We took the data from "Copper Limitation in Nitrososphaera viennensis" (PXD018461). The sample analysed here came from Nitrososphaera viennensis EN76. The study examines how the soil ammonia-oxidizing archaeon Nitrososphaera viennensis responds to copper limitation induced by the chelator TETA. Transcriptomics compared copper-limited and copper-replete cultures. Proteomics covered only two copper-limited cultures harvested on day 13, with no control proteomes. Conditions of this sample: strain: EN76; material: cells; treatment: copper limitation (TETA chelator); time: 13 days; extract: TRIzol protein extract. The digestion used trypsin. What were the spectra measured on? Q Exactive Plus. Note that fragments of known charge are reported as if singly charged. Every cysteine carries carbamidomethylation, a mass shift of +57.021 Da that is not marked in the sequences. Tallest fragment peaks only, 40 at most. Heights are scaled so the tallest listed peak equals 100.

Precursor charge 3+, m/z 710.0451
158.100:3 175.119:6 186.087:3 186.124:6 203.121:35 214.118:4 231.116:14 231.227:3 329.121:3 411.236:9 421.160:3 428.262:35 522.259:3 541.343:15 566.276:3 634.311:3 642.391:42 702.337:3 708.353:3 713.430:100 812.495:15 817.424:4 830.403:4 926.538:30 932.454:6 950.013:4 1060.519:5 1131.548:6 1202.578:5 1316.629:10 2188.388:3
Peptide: MVTDRTIDQAANVATLPGVR
Est. probability: 0.99
Close rivals: -
PTMs: none | Elemental formula: C89H154N28O30S | Theoretical neutral mass: 2127.1106 Da | Error: +1.3 ppm | Bonds covered: 12 of 19 | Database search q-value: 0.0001 | Protein's organism: Nitrososphaera viennensis
What each peak is:
175.12,y1
186.09,int AN
186.12,int NV-CO
203.12,a2
214.12,int NV
231.12,b2
411.24,y4-NH3
428.26,y4
541.34,y5
566.28,b10++
642.39,y6
708.35,b13++
713.43,y7
812.50,y8
817.42,b7
926.54,y9
932.45,b8
1060.52,b9
1131.55,b10
1202.58,b11
1316.63,b12